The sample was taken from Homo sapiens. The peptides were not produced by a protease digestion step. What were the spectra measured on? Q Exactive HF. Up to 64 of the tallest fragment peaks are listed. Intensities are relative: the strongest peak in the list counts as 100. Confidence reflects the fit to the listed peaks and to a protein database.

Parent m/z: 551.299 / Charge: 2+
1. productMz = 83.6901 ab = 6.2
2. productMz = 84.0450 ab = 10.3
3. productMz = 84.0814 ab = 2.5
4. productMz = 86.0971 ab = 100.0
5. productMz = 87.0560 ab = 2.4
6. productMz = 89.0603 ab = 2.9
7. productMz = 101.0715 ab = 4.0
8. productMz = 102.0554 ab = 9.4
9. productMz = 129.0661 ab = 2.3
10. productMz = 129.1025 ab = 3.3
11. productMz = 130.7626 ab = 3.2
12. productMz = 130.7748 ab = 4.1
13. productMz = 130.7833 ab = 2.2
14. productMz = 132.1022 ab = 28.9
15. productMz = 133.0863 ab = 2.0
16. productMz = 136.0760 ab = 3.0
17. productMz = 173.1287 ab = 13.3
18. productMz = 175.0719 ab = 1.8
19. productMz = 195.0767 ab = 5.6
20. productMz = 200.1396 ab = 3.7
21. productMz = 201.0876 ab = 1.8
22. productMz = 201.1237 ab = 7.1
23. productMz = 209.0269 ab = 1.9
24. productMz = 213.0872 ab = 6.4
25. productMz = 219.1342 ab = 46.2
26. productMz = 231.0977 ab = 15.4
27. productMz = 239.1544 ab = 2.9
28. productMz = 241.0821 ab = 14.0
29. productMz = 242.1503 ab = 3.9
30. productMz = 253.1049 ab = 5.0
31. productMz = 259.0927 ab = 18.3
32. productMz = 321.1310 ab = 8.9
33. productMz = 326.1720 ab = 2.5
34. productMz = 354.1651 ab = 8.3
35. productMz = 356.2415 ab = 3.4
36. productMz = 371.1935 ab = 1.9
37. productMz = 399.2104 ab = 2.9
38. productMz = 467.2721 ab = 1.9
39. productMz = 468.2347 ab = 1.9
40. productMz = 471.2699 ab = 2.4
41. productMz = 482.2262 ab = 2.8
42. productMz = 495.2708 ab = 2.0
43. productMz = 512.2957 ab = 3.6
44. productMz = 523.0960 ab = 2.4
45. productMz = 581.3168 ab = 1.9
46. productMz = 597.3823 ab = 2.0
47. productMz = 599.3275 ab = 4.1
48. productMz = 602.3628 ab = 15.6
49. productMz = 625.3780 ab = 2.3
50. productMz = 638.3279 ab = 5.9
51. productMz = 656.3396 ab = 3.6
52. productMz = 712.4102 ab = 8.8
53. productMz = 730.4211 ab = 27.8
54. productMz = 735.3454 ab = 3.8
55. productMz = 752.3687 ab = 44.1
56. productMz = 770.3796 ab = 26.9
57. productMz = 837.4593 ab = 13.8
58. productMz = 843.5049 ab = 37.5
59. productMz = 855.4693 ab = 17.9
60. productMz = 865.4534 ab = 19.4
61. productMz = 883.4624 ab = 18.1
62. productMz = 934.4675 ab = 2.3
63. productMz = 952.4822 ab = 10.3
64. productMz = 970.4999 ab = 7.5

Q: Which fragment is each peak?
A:
84.0450 → immonium E-H2O
86.0971 → immonium L/I
87.0560 → immonium N
101.0715 → immonium Q
102.0554 → a1
132.1022 → y1
201.1237 → y2-H2O
219.1342 → y2
231.0977 → a2
241.0821 → b2-H2O
242.1503 → LQ internal
259.0927 → b2
354.1651 → b3-H2O
371.1935 → ELQ internal
399.2104 → QRN internal
471.2699 → RNIS internal
482.2262 → b4-H2O
512.2957 → LQRN internal
602.3628 → y5
638.3279 → b5-H2O
656.3396 → b5
712.4102 → y6-H2O
730.4211 → y6
752.3687 → b6-H2O
770.3796 → b6
843.5049 → y7
855.4693 → a7
865.4534 → b7-H2O
883.4624 → b7
952.4822 → b8-H2O
970.4999 → b8

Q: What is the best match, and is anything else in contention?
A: EELQRNISL
How sure: 0.99